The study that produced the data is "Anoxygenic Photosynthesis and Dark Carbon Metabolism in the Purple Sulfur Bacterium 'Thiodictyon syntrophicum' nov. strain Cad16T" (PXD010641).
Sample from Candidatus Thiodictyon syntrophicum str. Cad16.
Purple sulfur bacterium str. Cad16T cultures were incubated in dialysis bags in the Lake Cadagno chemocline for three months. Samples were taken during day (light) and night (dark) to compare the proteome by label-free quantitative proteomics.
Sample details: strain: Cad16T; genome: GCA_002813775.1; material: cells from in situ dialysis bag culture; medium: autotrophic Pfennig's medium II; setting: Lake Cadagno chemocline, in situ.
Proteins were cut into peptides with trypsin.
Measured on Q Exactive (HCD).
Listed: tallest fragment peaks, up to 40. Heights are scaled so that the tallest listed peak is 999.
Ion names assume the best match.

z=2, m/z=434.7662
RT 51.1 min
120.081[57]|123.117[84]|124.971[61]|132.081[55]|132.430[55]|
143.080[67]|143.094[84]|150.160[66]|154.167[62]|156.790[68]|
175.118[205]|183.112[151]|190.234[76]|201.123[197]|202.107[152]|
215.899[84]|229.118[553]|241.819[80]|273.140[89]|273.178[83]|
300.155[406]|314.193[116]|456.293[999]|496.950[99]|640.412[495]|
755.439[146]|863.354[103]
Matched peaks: y1 = 175.118, y4 = 456.293, y6 = 640.412, y7 = 755.439, b2 = 229.118, b3 = 300.155, a2 = 201.123
Likeliest peptide: LDALPLAR
Certainty: 0.99
Calculated mass: 867.5178 Da
Intensity explained: 64%
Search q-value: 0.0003
Observed mass: 867.518 Da